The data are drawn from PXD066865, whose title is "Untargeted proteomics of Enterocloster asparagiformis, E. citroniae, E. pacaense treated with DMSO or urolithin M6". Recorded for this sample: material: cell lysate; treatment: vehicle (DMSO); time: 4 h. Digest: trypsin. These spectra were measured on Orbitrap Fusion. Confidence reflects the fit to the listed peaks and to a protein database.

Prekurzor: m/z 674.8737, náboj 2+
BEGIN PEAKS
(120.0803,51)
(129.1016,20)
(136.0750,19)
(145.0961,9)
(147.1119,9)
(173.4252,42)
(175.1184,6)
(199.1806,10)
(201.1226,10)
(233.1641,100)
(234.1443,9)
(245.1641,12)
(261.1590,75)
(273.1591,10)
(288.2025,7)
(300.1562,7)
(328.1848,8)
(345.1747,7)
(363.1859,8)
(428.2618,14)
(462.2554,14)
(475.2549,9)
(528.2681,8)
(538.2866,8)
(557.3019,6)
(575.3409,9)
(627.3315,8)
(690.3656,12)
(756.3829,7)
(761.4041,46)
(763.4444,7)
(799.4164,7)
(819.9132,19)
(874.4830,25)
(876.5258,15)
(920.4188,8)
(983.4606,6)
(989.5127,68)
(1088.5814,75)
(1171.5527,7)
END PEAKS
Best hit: FLVDIADLVESK
ID confidence: very high
Runners-up: none
Mods: none | Molecular formula: C62H101N13O20 | Monoisotopic mass: 1347.7286 Da | Bond coverage: 10 of 11 | From protein: DNA topoisomerase (ATP-hydrolyzing) (WMQ36_16205, A0ABV1D820) | Protein's organism: Enterocloster hominis | Measured neutral mass: 1347.733 Da | Order not shown by the fragments: F1-L2
Peaks accounted for:
BEGIN PEAKS
(120.0803,51) = imm(F)
(129.1016,20) = y(1)-H2O+
(136.0750,19) = ?
(145.0961,9) = ?
(147.1119,9) = y(1)+
(173.4252,42) = ?
(175.1184,6) = ?
(199.1806,10) = ?
(201.1226,10) = ?
(233.1641,100) = a(2)+
(234.1443,9) = y(2)+
(245.1641,12) = ?
(261.1590,75) = b(2)+
(273.1591,10) = ?
(288.2025,7) = ?
(300.1562,7) = int(DIA)
(328.1848,8) = int(LVD)
(345.1747,7) = y(3)-H2O+
(363.1859,8) = y(3)+
(428.2618,14) = ?
(462.2554,14) = y(4)+
(475.2549,9) = b(4)+
(528.2681,8) = ?
(538.2866,8) = ?
(557.3019,6) = ?
(575.3409,9) = y(5)+
(627.3315,8) = ?
(690.3656,12) = y(6)+
(756.3829,7) = ?
(761.4041,46) = y(7)+
(763.4444,7) = ?
(799.4164,7) = ?
(819.9132,19) = ?
(874.4830,25) = y(8)+
(876.5258,15) = ?
(920.4188,8) = ?
(983.4606,6) = ?
(989.5127,68) = y(9)+
(1088.5814,75) = y(10)+
(1171.5527,7) = ?
END PEAKS